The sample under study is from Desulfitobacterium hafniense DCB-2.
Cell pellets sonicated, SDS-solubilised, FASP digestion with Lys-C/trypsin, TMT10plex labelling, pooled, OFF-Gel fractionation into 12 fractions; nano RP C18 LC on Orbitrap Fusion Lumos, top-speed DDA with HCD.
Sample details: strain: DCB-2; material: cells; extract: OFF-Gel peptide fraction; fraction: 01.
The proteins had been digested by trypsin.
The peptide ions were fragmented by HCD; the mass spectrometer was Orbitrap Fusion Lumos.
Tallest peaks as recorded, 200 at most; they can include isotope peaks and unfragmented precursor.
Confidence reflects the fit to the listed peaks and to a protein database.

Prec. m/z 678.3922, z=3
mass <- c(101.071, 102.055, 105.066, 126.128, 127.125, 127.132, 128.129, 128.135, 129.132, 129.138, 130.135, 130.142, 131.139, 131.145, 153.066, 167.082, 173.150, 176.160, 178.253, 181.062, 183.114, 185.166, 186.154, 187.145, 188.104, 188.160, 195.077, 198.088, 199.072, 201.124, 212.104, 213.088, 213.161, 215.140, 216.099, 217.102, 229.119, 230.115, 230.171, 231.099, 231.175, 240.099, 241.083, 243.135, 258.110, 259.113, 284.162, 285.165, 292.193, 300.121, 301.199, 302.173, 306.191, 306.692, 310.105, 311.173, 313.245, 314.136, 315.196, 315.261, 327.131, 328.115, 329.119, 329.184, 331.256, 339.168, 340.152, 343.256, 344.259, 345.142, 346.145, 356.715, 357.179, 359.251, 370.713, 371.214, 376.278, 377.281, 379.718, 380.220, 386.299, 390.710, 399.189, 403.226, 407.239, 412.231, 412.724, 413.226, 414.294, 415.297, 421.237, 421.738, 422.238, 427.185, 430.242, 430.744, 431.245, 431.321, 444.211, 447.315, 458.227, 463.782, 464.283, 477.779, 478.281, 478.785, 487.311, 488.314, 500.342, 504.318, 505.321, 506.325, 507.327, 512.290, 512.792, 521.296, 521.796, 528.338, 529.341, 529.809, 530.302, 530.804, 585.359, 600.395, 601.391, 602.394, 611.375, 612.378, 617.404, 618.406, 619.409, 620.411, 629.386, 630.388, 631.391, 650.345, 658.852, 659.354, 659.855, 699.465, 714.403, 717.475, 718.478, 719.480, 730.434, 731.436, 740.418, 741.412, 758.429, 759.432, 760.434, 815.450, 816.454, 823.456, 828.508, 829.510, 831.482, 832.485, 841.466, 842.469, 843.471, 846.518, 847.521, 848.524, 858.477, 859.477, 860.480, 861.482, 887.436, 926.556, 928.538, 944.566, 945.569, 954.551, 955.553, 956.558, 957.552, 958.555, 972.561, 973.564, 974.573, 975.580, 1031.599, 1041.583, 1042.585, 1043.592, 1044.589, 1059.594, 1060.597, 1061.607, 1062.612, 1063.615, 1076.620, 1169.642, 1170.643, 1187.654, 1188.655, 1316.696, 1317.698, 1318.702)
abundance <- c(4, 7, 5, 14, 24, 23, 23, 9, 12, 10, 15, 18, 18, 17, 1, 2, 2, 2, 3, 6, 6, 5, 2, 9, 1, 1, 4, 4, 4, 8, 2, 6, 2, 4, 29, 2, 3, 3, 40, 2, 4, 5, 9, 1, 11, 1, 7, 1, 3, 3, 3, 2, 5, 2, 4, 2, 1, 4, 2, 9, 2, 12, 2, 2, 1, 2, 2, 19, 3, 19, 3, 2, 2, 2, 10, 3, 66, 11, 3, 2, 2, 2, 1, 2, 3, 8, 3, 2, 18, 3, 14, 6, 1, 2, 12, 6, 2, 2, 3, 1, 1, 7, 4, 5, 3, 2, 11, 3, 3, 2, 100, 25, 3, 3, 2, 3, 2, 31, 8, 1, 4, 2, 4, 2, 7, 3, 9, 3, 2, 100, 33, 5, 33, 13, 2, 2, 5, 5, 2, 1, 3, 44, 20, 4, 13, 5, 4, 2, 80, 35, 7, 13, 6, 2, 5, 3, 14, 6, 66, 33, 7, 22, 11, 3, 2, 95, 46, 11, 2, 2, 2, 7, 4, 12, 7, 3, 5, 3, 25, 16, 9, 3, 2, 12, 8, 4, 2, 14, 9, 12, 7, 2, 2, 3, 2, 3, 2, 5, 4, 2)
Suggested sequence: [TMT6plex]-IANTETISQEVIEK[TMT6plex]
Est. probability: 99%
Mods: a TMT 6/10/11-plex tag on the N-terminus and a TMT 6/10/11-plex tag on K14
Calculated mass: 2032.1458 Da
Explained intensity: 86%
Backbone bonds with an ion: 13 of 13
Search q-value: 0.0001
Residues whose order the peaks leave open: none
Ion assignments: Imm-Q = 101.071, Imm-E = 102.055, reporter = 126.128, reporter = 127.125, reporter = 127.132, reporter = 128.129, reporter = 128.135, reporter = 129.132, reporter = 129.138, reporter = 130.135, reporter = 130.142, reporter = 131.139, reporter = 131.145, int IS-H2O = 183.114, int VI-CO = 185.166, int TI-CO = 187.145, int NT-CO = 188.104, int NT-H2O = 198.088, int IS = 201.124, int TE-H2O = 213.088, int VI = 213.161, int TI = 215.140, int NT = 216.099, int NT M+1 = 217.102, int EV = 229.119, int QE-CO = 230.115, tag ion = 230.171, int TE = 231.099, tag ion M+1 = 231.175, int QE-H2O = 240.099, int IE = 243.135, int QE = 258.110, int QE M+1 = 259.113, int TIS-H2O = 284.162, int TIS-H2O M+1 = 285.165, int TIS = 302.173, int ISQ-H2O = 311.173, a1 = 315.261, int NTE-H2O = 327.131, int ISQ = 329.184, int QEV-H2O = 339.168, b1 = 343.256, b1 M+1 = 344.259, int NTE = 345.142, int NTE M+1 = 346.145, int QEV = 357.179, y1-NH3 = 359.251, y1 = 376.278, y1 M+1 = 377.281, a2 = 386.299, b2 = 414.294, b2 M+1 = 415.297, int SQEV = 444.211, int ISQE = 458.227, y2-H2O = 487.311, y2-H2O M+1 = 488.314, a3 = 500.342, y2 = 505.321, y2 M+1 = 506.325, y2 M+2 = 507.327, b3 = 528.338, b3 M+1 = 529.341, y3-H2O = 600.395, a4 = 601.391, a4 M+1 = 602.394, b4-H2O = 611.375, b4-H2O M+1 = 612.378, y3 = 618.406, y3 M+1 = 619.409, y3 M+2 = 620.411, b4 = 629.386, b4 M+1 = 630.388, b4 M+2 = 631.391, y4-H2O = 699.465, y4 = 717.475, y4 M+1 = 718.478, y4 M+2 = 719.480, a5 = 730.434, a5 M+1 = 731.436, b5-H2O = 740.418, b5 = 758.429, b5 M+1 = 759.432, b5 M+2 = 760.434, y5-H2O = 828.508, y5-H2O M+1 = 829.510, a6 = 831.482, a6 M+1 = 832.485, b6-H2O = 841.466, b6-H2O M+1 = 842.469, b6-H2O M+2 = 843.471, y5 = 846.518, y5 M+1 = 847.521, y5 M+2 = 848.524, b6 = 859.477, b6 M+1 = 860.480, b6 M+2 = 861.482, a7 = 944.566, a7 M+1 = 945.569, b7-H2O = 954.551, b7-H2O M+1 = 955.553, b7-H2O M+2 = 956.558, y6-NH3 = 957.552, y6-NH3 M+1 = 958.555, b7 = 972.561, b7 M+1 = 973.564, b7 M+2 = 974.573, b7 M+3 = 975.580, a8 = 1031.599, b8-H2O = 1041.583, b8-H2O M+1 = 1042.585, b8-H2O M+2 = 1043.592, b8-H2O M+3 = 1044.589, b8 = 1059.594, b8 M+1 = 1060.597, y7 = 1061.607, y7 M+1 = 1062.612, y7 M+2 = 1063.615, b9-H2O = 1169.642, b9-H2O M+1 = 1170.643, b9 = 1187.654, b9 M+1 = 1188.655, b10 = 1316.696, b10 M+1 = 1317.698, b10 M+2 = 1318.702